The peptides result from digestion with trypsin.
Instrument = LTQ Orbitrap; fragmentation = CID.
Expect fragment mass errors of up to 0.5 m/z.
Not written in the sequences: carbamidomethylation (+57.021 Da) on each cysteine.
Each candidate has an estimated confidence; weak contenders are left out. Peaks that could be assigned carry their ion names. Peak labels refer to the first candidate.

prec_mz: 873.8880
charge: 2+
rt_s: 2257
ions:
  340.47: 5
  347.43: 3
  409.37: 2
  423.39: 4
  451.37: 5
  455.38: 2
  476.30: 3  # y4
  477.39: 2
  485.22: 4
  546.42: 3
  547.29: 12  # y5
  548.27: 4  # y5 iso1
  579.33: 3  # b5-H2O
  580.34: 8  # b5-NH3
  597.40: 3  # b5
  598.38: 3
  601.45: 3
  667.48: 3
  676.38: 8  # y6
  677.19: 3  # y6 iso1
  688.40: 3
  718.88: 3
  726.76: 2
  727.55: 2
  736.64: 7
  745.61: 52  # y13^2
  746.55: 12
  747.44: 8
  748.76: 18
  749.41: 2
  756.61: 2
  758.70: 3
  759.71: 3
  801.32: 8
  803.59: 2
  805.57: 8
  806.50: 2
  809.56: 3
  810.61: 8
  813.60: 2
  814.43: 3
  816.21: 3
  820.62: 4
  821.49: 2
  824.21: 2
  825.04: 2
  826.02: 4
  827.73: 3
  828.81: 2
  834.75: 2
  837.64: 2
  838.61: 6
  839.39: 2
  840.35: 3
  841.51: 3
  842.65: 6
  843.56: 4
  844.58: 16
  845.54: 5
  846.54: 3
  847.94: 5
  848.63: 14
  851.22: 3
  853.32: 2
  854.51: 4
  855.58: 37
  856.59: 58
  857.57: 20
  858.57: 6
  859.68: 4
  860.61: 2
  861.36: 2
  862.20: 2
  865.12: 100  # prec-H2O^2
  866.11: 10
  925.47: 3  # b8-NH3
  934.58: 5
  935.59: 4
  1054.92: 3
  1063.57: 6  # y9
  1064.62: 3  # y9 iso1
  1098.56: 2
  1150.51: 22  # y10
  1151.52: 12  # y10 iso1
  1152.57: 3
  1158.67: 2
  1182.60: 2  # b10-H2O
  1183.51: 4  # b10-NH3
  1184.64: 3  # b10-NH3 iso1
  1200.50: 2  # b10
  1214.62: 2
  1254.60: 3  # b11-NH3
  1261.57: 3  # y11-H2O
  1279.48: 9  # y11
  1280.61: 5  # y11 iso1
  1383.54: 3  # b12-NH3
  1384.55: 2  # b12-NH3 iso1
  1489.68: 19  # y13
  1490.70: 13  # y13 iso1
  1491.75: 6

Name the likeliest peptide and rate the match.
QEPIESEEEEAEATR
Conf.: firm